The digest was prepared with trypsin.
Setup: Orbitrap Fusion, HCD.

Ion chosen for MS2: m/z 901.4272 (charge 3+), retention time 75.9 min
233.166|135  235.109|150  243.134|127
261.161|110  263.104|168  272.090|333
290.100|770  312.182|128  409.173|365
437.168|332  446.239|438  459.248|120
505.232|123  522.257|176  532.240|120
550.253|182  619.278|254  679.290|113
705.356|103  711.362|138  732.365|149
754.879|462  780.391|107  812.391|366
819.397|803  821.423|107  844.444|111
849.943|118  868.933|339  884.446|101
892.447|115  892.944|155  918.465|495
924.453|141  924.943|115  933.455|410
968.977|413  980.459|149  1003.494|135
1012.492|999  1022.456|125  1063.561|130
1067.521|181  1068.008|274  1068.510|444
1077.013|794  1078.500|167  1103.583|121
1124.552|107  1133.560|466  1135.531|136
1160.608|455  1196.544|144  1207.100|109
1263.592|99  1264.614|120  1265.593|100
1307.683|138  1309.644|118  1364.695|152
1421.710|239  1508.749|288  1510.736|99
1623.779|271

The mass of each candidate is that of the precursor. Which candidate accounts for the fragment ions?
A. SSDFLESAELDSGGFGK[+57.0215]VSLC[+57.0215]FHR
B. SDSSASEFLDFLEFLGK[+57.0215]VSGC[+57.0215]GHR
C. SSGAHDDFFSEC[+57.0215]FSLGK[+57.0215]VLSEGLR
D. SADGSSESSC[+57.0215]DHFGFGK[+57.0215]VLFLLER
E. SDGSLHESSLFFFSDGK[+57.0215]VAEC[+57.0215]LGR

A

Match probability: 90%
Ion assignments:
* 233.166 = int(FL-28)
* 235.109 = int(DF-28)
* 243.134 = int(LE)
* 261.161 = int(FL)
* 263.104 = int(DF)
* 272.090 = b3-18
* 290.100 = b3
* 312.182 = y2
* 409.173 = a4
* 437.168 = b4
* 459.248 = y3
* 505.232 = int(DFLE)
* 522.257 = a5
* 532.240 = b5-18
* 550.253 = b5
* 619.278 = y4
* 679.290 = b6
* 711.362 = y12^2
* 732.365 = y5
* 754.879 = y13^2
* 812.391 = y14^2
* 819.397 = y6
* 868.933 = y15^2
* 918.465 = y7
* 924.453 = y16-18^2
* 924.943 = y16-17^2
* 933.455 = y16^2
* 968.977 = y17^2
* 1003.494 = y18-18^2
* 1012.492 = y18^2
* 1068.008 = y19-18^2
* 1068.510 = y19-18^2 isotope
* 1077.013 = y19^2
* 1103.583 = y8
* 1124.552 = y20-18^2
* 1133.560 = y20^2
* 1160.608 = y9
* 1207.100 = y21^2
* 1264.614 = y22^2
* 1307.683 = y10
* 1364.695 = y11
* 1421.710 = y12
* 1508.749 = y13
* 1623.779 = y14